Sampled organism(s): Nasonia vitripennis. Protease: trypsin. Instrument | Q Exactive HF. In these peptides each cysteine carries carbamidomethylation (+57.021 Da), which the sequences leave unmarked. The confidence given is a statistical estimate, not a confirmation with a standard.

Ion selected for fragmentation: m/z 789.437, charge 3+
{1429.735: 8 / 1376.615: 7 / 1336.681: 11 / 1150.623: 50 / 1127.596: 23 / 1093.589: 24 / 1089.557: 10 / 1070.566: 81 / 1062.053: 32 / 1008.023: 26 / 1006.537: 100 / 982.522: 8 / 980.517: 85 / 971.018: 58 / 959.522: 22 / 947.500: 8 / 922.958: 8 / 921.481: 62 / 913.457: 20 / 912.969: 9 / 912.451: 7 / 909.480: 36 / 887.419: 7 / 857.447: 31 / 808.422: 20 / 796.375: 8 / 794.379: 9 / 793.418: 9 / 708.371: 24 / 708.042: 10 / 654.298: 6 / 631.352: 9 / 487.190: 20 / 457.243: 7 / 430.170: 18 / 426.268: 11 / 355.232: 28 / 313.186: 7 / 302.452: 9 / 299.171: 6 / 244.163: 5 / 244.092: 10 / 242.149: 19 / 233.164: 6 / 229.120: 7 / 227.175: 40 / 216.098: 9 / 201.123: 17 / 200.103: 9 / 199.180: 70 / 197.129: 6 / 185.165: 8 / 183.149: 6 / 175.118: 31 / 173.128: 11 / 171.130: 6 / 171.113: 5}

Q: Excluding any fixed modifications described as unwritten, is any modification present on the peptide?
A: No modification to report.

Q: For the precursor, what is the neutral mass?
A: Result 2365.289 Da; calc: (m/z − 1.00728) × 3.

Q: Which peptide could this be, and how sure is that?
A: {"ILQAVQQRPEIMNTLNQITR": 0.99}

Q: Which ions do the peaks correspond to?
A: 171.113 int AV, 175.118 y1, 199.180 a2, 200.103 int QA, 216.098 int NT, 227.175 b2, 242.149 int LQ, 299.171 int QAV, 313.186 int LQA, 355.232 b3, 426.268 b4, 631.352 y5, 793.418 y13^2, 857.447 y14^2, 912.969 y15-NH3^2, 921.481 y15^2, 959.522 y8, 971.018 y16^2, 980.517 b17-H2O^2, 1006.537 y17^2, 1062.053 y18-NH3^2, 1070.566 y18^2, 1429.735 y12

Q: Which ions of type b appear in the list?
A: b2, b3 and b4.

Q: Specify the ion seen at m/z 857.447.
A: m/z 857.447 is identified as y14^2, representing the last 14 residues (QRPEIMNTLNQITR), charge 2+.